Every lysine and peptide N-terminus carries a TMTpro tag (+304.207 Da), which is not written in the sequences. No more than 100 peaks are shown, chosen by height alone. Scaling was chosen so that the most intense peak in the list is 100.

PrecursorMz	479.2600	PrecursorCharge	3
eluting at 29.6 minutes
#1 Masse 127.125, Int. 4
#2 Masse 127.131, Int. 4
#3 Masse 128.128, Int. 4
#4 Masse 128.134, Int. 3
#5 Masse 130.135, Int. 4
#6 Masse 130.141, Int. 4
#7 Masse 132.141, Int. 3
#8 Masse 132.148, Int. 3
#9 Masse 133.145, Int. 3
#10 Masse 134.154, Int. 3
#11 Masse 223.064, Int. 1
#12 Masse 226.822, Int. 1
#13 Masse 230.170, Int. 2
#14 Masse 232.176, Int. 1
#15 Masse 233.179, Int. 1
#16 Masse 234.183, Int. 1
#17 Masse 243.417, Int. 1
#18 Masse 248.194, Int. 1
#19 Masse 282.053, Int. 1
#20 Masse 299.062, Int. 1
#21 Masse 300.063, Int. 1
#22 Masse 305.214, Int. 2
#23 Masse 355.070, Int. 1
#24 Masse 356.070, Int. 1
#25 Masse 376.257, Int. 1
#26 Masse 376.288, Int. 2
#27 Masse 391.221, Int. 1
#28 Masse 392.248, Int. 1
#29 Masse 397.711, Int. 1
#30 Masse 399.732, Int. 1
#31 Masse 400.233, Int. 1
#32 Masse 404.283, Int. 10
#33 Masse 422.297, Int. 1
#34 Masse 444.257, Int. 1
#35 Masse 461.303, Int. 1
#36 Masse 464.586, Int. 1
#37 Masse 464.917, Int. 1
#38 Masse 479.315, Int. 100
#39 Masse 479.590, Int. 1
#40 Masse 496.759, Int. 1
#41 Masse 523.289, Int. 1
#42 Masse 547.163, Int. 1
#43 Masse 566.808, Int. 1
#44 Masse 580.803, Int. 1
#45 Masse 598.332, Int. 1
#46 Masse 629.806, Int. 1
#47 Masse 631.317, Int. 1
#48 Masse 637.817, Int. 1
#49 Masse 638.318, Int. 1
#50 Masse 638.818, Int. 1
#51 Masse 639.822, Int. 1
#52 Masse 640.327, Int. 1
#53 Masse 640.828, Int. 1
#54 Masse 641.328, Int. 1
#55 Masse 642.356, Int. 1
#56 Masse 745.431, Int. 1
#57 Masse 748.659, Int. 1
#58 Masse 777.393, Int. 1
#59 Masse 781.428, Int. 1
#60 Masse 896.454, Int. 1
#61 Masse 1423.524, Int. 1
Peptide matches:
1) SMDRPTPATR [near certain, 99%]
Modified residues: only the fixed ones
Chemical formula: C53[13C]7H103N17[15N]2O19S
Calculated mass: 1434.7574 Da
Matched intensity: 24%
Bond coverage: 6 of 9
From protein: Putative membrane protein (Bd2826, Q6MJF2)
Organism: Bdellovibrio bacteriovorus
Peak assignments:
| m/z | ion |
|---|---|
| 444.257 | y4 |
| 642.356 | y6 |
| 399.732 | y7²⁺ |
| 392.248 | b1 |
| 523.289 | b2 |
| 638.318 | b3 |
| 397.711 | b4²⁺ |
| 496.759 | b6²⁺ |
| 580.803 | b8²⁺ |
| 781.428 | y7-NH3 |
| 391.221 | y7-NH3²⁺ |
| 896.454 | y8-NH3 |
| 777.393 | b4-NH3 |
| 305.214 | whole tag |
| 127.125 | tag reporter |
| 127.131 | tag reporter |
| 128.128 | tag reporter |
| 128.134 | tag reporter |
| 130.135 | tag reporter |
| 130.141 | tag reporter |
| 132.141 | tag reporter |
| 132.148 | tag reporter |
| 133.145 | tag reporter |
| 134.154 | tag reporter |
| 400.233 | y7²⁺ isotope |

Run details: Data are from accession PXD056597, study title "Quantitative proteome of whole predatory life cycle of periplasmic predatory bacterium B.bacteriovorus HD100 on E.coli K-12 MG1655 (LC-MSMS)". organism=Bdellovibrio bacteriovorus HD100. Experimental condition: strain: HD100 and K-12 MG1655; material: cell pellet; genotype: wild type; medium: Ca/HEPES buffer. The digestion used trypsin. Instrument used: Orbitrap Fusion Lumos.